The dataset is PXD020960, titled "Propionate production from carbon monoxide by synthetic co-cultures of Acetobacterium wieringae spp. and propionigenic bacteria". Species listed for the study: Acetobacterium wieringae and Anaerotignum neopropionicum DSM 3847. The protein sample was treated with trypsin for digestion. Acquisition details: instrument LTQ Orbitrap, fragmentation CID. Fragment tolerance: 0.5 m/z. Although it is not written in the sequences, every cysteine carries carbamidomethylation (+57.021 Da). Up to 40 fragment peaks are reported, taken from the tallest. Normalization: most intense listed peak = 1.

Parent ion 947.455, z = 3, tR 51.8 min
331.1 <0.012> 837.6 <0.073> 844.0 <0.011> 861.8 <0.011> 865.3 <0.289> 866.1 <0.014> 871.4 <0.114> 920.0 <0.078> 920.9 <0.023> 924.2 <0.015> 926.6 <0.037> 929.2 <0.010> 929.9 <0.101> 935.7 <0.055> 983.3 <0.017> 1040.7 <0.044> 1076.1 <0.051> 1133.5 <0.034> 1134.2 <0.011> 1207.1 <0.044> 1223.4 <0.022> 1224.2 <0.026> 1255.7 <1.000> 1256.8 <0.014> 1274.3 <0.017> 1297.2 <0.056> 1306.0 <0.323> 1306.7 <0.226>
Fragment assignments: y17++ (926.6) | y19++ +DL (1040.7) | y20++ +A (1076.1) | y21++ +D (1133.5) | y22++ +F (1207.1) | y23++ +P (1255.7) | y23+++ (837.6) | y24++ +T (1306.0) | y24+++ (871.4) | b3 +TQT (331.1) | y24-H2O++ (1297.2) | y24-H2O+++ (865.3)
Ranked matches:
  TQTPFDADLEEM(ox)ALGTAQKVEAAMEK, 0.50
  TQTPFDADLEEMALGTAQKVEAAM(ox)EK, 0.40
Protein match: Methionine--tRNA ligase (metG, A0A136WIV1) | Location: 378-403 | Protein's organism: Anaerotignum neopropionicum